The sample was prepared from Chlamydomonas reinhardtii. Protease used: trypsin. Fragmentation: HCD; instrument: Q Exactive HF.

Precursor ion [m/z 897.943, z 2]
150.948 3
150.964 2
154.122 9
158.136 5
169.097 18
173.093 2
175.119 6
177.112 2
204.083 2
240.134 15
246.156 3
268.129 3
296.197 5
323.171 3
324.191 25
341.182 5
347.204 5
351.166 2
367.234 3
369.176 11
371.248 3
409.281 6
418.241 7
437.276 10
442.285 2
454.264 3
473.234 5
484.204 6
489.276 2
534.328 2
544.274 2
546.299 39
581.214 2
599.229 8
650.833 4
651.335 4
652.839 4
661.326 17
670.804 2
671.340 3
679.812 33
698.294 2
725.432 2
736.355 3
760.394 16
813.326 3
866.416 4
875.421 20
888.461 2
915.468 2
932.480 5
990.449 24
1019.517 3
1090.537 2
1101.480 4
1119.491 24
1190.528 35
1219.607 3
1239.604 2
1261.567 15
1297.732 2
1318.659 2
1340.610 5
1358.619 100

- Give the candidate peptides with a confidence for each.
  [-17.0265]-QVLLPAAEDDVDGAATAR
Assignment confidence: 0.99
Lower-ranked matches: none found

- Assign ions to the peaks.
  {"175.119": "y1", "246.156": "y2", "347.204": "y3", "418.241": "y4", "489.276": "y5", "546.299": "y6", "661.326": "y7", "760.394": "y8", "875.421": "y9", "990.449": "y10", "1119.491": "y11", "1190.528": "y12", "1261.567": "y13", "1358.619": "y14", "679.812": "y14^2", "736.355": "y15^2", "324.191": "b3", "437.276": "b4", "534.328": "b5", "1101.480": "y11-H2O", "1340.610": "y14-H2O", "670.804": "y14-H2O^2", "296.197": "a3", "409.281": "a4", "169.097": "internal-PA", "173.093": "internal-AT", "240.134": "internal-PAA", "369.176": "internal-PAAE", "484.204": "internal-PAAED", "599.229": "internal-PAAEDD"}